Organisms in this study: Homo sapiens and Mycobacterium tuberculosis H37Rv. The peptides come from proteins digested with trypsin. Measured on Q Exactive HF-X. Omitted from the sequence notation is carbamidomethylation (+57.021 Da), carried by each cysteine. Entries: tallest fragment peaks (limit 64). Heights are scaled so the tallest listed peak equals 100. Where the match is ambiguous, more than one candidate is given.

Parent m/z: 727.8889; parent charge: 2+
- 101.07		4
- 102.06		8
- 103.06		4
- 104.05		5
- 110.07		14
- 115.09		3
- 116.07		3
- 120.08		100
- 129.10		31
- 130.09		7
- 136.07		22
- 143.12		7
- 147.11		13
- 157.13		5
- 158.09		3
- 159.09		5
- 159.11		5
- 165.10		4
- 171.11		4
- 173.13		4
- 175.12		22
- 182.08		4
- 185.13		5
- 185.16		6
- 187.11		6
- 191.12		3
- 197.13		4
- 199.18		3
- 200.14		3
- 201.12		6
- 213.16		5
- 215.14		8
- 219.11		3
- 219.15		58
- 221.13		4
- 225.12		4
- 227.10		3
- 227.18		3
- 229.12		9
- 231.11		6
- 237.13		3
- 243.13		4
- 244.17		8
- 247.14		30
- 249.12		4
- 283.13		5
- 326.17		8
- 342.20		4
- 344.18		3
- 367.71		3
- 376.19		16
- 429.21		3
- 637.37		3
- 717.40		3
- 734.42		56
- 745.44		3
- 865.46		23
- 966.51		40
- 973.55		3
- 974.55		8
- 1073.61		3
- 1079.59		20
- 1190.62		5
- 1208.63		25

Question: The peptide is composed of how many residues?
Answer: Residue count: 12.

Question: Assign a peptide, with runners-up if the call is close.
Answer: FVELTMPYSVIR
P(correct): 99%

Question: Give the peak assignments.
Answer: imm. E 102.06; imm. M 104.05; imm. F 120.08; imm. Y 136.07; y1-17 158.09; internal SV-28 159.11; y1 175.12; internal VI-28 185.16; internal SV 187.11; internal LT-18 197.13; internal VE-28 201.12; internal VI 213.16; internal LT 215.14; a2 219.15; internal EL-18 225.12; internal VE 229.12; internal EL 243.13; b2 247.14; internal ELT-18 326.17; internal VEL 342.20; internal ELT 344.18; y6^2 367.71; b3 376.19; y5 637.37; y6-17 717.40; y6 734.42; y7 865.46; y8 966.51; y9 1079.59; y10-18 1190.62; y10 1208.63

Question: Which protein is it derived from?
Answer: Pregnancy zone protein (PZP, P20742, Homo sapiens), residues 799 to 810; the same sequence is also encoded elsewhere (other genes: 2).

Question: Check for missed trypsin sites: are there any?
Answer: None.